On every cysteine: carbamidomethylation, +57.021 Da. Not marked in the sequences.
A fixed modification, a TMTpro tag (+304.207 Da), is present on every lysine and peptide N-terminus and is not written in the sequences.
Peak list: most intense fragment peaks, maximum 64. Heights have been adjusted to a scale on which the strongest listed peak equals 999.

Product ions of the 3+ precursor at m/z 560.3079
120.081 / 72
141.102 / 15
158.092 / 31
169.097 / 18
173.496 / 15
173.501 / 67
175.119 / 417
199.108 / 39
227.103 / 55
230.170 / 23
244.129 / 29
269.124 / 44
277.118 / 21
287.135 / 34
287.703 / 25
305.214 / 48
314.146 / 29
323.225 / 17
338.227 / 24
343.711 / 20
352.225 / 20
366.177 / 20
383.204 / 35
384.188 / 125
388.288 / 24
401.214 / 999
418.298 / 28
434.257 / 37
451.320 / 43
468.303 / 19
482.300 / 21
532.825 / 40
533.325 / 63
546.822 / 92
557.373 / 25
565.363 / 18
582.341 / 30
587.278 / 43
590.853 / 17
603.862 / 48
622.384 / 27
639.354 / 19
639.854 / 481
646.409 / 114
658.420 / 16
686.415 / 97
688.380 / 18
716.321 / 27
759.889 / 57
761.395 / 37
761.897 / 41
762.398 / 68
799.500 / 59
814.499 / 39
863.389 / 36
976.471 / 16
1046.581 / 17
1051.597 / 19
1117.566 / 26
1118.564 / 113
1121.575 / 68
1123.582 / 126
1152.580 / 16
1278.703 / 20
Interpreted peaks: y1 +R 175.119; y3 +PE 401.214; y5 +AD 587.278; y6 +E 716.321; y7 +F 863.389; y8 +L 976.471; b1 +L 418.298; b2++ +R 287.703; b3++ +E 352.225; b5++ +LF 482.300; b6++ +E 546.822; b7++ +A 582.341; b8 +D 1278.703; b8++ 639.854; b9++ +P 688.380; y1-NH3 158.092; y2-NH3 287.135; y3-H2O 383.204; y3-NH3 384.188; b2-NH3 557.373; b3-NH3 686.415; b3-NH3++ 343.711; b4-NH3 799.500; int. PE-CO 199.108; int. PE 227.103; int. FE 277.118; imm(F) 120.081; whole tag 305.214
Suggested sequence: LRELFEADPER
Match confidence: 99%
Modifications: only the fixed ones
Molecular formula: C68[13C]7H120N18[15N]2O23
Calculated monoisotopic mass: 1677.9011 Da
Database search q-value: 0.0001
From protein: Glucose-6-phosphate isomerase (Gpi, Q6P6V0)
Species: Rattus norvegicus

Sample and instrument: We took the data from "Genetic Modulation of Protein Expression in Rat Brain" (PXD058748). Derived from Rattus norvegicus. Sample details: material: whole brain. The digest was prepared with trypsin. Acquisition: HCD on Orbitrap Fusion.